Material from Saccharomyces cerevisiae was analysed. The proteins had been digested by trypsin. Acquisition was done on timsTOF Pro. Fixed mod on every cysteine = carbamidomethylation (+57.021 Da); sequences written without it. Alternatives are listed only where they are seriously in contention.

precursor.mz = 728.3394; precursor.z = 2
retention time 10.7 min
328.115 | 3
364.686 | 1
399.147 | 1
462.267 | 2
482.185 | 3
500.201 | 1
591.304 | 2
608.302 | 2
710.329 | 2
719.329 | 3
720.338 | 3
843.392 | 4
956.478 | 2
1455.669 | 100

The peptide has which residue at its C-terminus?
Arginine [R].

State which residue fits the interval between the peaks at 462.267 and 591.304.
Gap of 129.037 observed, consistent with residue mass 129.043 for glutamate (E).

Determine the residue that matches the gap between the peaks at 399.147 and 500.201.
Gap 101.054: threonine (T), residue mass 101.048.

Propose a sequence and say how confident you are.
(pyro)-QESATLDHESISR [0.99]

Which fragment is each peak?
462.27  y4
591.30  y5
364.69  y6++
843.39  y7
956.48  y8
608.30  y11++
328.12  b3
399.15  b4
500.20  b5
482.19  b5-H2O
719.33  p-H2O++
1455.67  p

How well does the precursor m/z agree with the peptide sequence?
Theory gives m/z 728.3392; the error is then +0.3 ppm.

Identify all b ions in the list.
b3, b4 and b5.

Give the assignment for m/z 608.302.
That peak, m/z 608.302, is y11++: the last 11 residues (SATLDHESISR), charge 2+.

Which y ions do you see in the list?
y4, y5, y6, y7, y8 and y11.